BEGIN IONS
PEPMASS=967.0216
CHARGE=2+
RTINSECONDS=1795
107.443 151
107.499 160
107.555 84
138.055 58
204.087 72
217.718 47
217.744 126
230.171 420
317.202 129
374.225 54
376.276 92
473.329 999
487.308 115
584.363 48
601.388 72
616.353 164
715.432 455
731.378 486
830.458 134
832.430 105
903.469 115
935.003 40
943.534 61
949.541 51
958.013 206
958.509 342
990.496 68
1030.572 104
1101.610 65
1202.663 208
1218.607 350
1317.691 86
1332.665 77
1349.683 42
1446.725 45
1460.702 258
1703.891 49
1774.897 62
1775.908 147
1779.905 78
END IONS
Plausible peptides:
* (tmt)-SGLEDTASLDNQPK(tmt)	confident
Chemical formula: C76[13C]8H139N19[15N]2O30; Calculated monoisotopic mass: 1932.0206 Da; Precursor error: +4.2 ppm; Share of listed intensity explained: 82%; Backbone bonds with an ion: 13 of 13; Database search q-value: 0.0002; Precursor neutral mass: 1932.029 Da
Peak identities:
230.171	tag ion
317.202	b1+
374.225	b2+
376.276	y1+
473.329	y2+
487.308	b3+
584.363	y3-NH3+
601.388	y3+
616.353	b4+
715.432	y4+
731.378	b5+
830.458	y5+
832.430	b6+
903.469	b7+
943.534	y6+
958.013	p-H2O++
958.509	p-NH3++
990.496	b8+
1030.572	y7+
1101.610	y8+
1202.663	y9+
1218.607	b10+
1317.691	y10+
1332.665	b11+
1446.725	y11+
1460.702	b12+

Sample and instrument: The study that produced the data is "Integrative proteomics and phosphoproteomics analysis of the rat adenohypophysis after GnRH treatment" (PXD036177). Species: Rattus norvegicus. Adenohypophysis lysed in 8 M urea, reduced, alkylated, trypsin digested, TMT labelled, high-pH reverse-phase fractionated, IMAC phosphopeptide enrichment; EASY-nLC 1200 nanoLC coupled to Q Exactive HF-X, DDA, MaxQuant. Digestion was done with trypsin. These are HCD spectra.